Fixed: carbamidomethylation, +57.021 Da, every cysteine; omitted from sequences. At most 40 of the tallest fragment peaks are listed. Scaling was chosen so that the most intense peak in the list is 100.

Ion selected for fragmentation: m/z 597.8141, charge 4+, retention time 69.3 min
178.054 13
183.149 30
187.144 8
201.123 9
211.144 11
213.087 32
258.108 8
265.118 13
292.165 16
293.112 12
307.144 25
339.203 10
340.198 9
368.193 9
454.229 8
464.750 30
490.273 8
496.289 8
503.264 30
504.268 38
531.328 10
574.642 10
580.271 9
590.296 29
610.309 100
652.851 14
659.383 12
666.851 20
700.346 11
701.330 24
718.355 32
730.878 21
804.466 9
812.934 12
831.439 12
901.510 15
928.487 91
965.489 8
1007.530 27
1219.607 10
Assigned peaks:
  183.149 internal PI-CO
  211.144 internal PI
  213.087 internal PD
  292.165 b2
  307.144 y2
  339.203 internal IQP
  340.198 internal KPGG
  368.193 internal PGGGV
  454.229 internal PDIQ
  464.750 y8²⁺
  503.264 y4
  504.268 b10²⁺
  590.296 y5
  610.309 b12²⁺
  666.851 b13²⁺
  700.346 y6-H2O
  701.330 y6-NH3
  718.355 y6
  730.878 b14²⁺
  831.439 y7
  928.487 y8
  1007.530 b10
  1219.607 b12
Candidates:
- YKGYKPGGGVPDIQPIQSPVCK: probable, 90%
Formula: C108H170N28O31S; Theoretical neutral mass: 2387.2308 Da; Intensity explained: 78%; Bonds covered: 10 of 21; Source protein: Uncharacterized protein (NEMVEDRAFT_v1g247512, A7SUN8); Protein positions: 42-63; Residues whose order the peaks leave open: Y1-K2, G3-V10, P11-D12, P19-V20, C21-K22

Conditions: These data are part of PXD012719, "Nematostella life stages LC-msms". Derived from Nematostella vectensis. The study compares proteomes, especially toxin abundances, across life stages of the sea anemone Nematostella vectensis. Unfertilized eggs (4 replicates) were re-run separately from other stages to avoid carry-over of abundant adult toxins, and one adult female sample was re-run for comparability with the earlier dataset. Enzymatic digestion was performed using trypsin. Spectra were recorded on Q Exactive using HCD fragmentation.